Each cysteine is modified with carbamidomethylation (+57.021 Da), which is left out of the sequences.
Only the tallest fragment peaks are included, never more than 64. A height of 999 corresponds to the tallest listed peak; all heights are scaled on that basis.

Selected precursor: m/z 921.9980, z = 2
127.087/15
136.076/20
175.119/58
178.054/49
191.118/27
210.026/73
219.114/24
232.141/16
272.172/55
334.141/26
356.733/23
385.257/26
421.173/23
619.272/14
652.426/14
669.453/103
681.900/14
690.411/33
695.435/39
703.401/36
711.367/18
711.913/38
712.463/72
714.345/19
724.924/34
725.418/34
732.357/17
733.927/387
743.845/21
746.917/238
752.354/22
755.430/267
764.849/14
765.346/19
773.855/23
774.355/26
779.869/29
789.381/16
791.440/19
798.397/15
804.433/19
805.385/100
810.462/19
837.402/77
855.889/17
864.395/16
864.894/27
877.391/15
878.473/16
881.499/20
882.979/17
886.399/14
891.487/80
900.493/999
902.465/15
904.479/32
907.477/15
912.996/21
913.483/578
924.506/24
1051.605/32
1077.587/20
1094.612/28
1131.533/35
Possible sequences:
#1 AFDSPTLGLGGDK(carb)RLPR, probability 90%
PTMs: carbamylation on K13; Monoisotopic mass: 1841.9748 Da; Bonds covered: 11 of 16
Marked peaks:
175.119 y1
272.172 y2
385.257 y3
712.463 y5
711.913 y13(2+)
755.430 y14(2+)
219.114 b2
334.141 b3
421.173 b4
619.272 b6
732.357 b7
789.381 b8
902.465 b9
1131.533 b12
695.435 y5-17
810.462 y6-17
924.506 y8-17
1094.612 y10-17
703.401 y13-17(2+)
746.917 y14-17(2+)
804.433 y15-17(2+)
714.345 b7-18
191.118 a2
912.996 parent-18(2+)
913.483 parent-17(2+)

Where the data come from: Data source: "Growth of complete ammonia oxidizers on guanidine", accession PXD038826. This one is from Candidatus Nitrospira inopinata. The enzyme used for digestion was trypsin. The mass spectrometer used was Q Exactive HF, with HCD as the fragmentation method.